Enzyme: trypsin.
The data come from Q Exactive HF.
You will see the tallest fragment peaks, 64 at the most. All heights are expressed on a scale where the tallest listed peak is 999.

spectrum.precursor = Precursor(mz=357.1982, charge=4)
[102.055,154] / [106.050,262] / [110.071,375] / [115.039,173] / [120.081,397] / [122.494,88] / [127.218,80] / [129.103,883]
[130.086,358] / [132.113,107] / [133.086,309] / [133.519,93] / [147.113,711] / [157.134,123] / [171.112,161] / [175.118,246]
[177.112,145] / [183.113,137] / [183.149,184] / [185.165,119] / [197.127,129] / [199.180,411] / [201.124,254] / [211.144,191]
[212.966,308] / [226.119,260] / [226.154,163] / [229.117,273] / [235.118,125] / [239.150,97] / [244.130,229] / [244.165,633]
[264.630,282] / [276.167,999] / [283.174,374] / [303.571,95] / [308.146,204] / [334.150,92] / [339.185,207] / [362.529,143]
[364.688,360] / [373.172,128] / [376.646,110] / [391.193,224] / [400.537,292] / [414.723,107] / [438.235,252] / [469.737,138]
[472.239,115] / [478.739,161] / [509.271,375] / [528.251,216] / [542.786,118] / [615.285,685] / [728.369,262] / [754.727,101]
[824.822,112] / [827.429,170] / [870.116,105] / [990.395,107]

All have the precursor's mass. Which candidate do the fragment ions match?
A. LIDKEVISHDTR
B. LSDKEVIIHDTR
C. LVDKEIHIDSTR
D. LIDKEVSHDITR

Option A. Count of matched b and y ions: 14 for A, 7 for B, 5 for C and 9 for D.

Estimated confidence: 99%
Fragment annotation: imm(E) (102.055), imm(H) (110.071), y1 (175.118), a2 (199.180), y4++ (264.630), y2 (276.167), y5++ (308.146), y6++ (364.688), DKE internal (373.172), y3 (391.193), y10+++ (400.537), y11+++ (438.235), y8-H2O++ (469.737), DKEV internal (472.239), y8++ (478.739), y4 (528.251), y9++ (542.786), y5 (615.285), y6 (728.369), y7 (827.429)